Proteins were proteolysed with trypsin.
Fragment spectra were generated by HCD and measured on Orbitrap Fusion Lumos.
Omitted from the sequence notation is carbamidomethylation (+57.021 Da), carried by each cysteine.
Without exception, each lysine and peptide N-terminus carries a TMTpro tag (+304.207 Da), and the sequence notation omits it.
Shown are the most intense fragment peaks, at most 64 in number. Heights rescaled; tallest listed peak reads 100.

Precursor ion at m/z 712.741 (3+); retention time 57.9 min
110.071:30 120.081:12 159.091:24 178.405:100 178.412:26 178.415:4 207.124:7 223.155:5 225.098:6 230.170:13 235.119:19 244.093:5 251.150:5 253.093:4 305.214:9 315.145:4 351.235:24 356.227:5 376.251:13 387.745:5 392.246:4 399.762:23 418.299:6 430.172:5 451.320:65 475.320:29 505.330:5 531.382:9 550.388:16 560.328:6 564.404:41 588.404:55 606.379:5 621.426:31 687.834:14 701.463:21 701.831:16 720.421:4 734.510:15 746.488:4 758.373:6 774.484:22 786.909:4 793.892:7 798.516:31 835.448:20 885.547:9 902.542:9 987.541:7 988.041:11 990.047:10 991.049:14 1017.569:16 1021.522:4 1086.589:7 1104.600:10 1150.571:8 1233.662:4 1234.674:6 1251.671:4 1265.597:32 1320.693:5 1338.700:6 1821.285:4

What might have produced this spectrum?
1. AVLWQDSFSPHLK - firm

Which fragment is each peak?
y1 451.32; y2 564.40; y3 701.46; y3++ 351.24; y4 798.52; y4++ 399.76; y5 885.55; y7++ 560.33; y8 1234.67; b1 376.25; b2 475.32; b3 588.40; b4 774.48; b5 902.54; b6 1017.57; b7 1104.60; b8 1251.67; b9 1338.70; b11++ 786.91; b7-H2O 1086.59; b8-H2O 1233.66; b9-H2O 1320.69; a4 746.49; PH-CO internal 207.12; HL-CO internal 223.16; PH internal 235.12; QD internal 244.09; HL internal 251.15; WQ internal 315.15; WQD internal 430.17; imm(H) 110.07; imm(F) 120.08; imm(W) 159.09; cleaved tag 305.21
Probably co-isolated: SLTNDWEDHLAVK/3 at m/z 712.73, with b2 505.33; y2 550.39; b3 606.38; y3 621.43; b4 720.42; y4 734.51; b5 835.45; b6 1021.52; b7 1150.57; b8 1265.60